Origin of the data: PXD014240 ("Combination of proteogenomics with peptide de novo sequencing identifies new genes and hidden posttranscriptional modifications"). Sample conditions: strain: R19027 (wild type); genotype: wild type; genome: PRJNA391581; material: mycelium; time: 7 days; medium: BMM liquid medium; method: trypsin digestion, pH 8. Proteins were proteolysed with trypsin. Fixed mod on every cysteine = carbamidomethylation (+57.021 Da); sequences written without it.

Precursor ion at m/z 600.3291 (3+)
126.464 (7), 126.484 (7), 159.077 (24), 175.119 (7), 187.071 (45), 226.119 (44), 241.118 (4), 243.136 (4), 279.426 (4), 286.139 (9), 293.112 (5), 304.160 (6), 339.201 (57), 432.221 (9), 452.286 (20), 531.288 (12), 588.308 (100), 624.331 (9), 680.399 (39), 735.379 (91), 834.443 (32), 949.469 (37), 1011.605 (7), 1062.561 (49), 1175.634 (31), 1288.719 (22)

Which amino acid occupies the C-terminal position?
Arginine, symbol R.

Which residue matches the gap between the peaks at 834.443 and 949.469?
Observed 115.026, residue mass 115.027, matched to aspartate (D).

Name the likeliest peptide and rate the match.
* DAVPQLILDVFGVQER - 99%

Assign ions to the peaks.
175.12 y1; 304.16 y2; 432.22 y3; 531.29 y4; 588.31 y5; 735.38 y6; 834.44 y7; 949.47 y8; 1062.56 y9; 1175.63 y10; 1288.72 y11; 187.07 b2; 286.14 b3; 624.33 b6; 159.08 a2; 226.12 int PQ; 339.20 int PQL; 452.29 int PQLI; 680.40 int PQLILD

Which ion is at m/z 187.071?
At m/z 187.071 the ion is b2, which denotes the first 2 residues (DA), charge 1+.